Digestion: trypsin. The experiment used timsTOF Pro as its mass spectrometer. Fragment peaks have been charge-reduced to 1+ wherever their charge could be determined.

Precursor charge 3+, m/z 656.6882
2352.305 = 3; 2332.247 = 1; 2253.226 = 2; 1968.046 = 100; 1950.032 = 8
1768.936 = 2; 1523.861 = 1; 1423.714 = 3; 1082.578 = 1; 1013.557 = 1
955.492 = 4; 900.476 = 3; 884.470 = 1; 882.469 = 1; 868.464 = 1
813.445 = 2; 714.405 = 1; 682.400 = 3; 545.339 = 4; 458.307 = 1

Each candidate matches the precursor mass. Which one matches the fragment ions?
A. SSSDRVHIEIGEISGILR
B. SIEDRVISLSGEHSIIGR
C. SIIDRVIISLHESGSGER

Candidate B. How many b and y ions does each candidate match? 3 for A, 11 for B and 1 for C.

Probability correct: 99%
Fragment assignments:
| m/z | ion |
|---|---|
| 458.31 | y(4) |
| 545.34 | y(5) |
| 682.40 | y(6) |
| 813.45 | b(7) |
| 868.46 | y(8) |
| 882.47 | b(8)-H2O |
| 884.47 | y(16)++ |
| 900.48 | b(8) |
| 955.49 | y(9) |
| 1013.56 | b(9) |
| 1082.58 | b(10)-H2O |
| 1423.71 | b(13) |
| 1523.86 | y(14) |
| 1968.05 | prec |